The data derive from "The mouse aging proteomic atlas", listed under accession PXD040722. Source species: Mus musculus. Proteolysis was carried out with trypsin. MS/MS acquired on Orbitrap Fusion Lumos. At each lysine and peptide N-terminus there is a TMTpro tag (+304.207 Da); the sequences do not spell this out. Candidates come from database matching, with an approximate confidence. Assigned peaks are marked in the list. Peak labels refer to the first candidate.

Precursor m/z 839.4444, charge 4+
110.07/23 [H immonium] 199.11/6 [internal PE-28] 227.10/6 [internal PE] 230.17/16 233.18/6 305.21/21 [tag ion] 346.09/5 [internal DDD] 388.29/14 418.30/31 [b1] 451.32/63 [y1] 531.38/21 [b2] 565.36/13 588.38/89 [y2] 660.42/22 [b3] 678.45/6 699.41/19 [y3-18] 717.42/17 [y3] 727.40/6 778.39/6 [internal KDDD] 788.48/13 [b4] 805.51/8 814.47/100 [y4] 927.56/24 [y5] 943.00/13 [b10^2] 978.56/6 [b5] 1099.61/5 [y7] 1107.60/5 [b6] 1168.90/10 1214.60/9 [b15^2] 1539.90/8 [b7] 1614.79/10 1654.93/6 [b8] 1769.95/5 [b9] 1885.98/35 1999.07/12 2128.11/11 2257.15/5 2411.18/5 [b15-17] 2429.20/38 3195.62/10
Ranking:
1. LLEQW[Trp->Kynurenin]EKDDDIEEGDLPEHK | fairly high, 90%
Elemental formula: C129[13C]21H235N29[15N]6O50
Bond coverage: 16 of 19
Source protein: LRP chaperone MESD (Mesd, Q9ERE7)